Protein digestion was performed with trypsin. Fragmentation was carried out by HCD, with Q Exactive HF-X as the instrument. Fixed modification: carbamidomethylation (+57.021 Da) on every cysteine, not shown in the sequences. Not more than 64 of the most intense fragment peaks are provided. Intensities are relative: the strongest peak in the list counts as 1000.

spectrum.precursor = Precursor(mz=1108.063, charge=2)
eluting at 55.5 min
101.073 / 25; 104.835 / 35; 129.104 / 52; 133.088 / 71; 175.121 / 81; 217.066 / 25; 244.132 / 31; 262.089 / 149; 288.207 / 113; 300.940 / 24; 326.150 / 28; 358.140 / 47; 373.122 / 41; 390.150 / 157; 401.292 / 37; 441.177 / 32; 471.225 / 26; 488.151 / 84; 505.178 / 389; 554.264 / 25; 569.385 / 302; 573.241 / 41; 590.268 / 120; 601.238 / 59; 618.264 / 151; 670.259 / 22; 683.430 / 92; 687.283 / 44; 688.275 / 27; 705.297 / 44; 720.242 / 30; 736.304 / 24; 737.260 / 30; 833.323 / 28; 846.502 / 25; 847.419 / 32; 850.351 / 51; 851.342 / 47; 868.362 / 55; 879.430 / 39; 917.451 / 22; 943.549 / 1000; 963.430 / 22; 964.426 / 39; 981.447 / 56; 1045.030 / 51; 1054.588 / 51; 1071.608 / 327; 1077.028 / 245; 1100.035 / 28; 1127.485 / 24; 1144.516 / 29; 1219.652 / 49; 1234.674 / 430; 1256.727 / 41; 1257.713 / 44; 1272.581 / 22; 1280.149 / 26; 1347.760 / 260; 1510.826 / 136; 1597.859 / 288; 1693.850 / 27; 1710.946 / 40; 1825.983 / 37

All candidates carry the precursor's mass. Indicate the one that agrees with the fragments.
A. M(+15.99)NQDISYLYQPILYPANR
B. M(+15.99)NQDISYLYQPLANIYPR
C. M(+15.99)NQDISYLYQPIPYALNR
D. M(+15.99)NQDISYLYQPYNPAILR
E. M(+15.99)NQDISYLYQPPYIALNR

D.

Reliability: almost certain, 99%
Annotation:
175.121: y1
288.207: y2
401.292: y3
569.385: y5
683.430: y6
846.502: y7
943.549: y8
1071.608: y9
1234.674: y10
1347.760: y11
1510.826: y12
1597.859: y13
1710.946: y14
1825.983: y15
262.089: b2
390.150: b3
505.178: b4
618.264: b5
705.297: b6
868.362: b7
981.447: b8
1144.516: b9
1272.581: b10
1054.588: y9-NH3
326.150: b3-CH4SO
373.122: b3-NH3
441.177: b4-CH4SO
488.151: b4-NH3
554.264: b5-CH4SO
601.238: b5-NH3
687.283: b6-H2O
688.275: b6-NH3
850.351: b7-H2O
851.342: b7-NH3
917.451: b8-CH4SO
963.430: b8-H2O
964.426: b8-NH3
1127.485: b9-NH3
590.268: a5
358.140: internal NQD
471.225: internal NQDI
101.073: immonium Q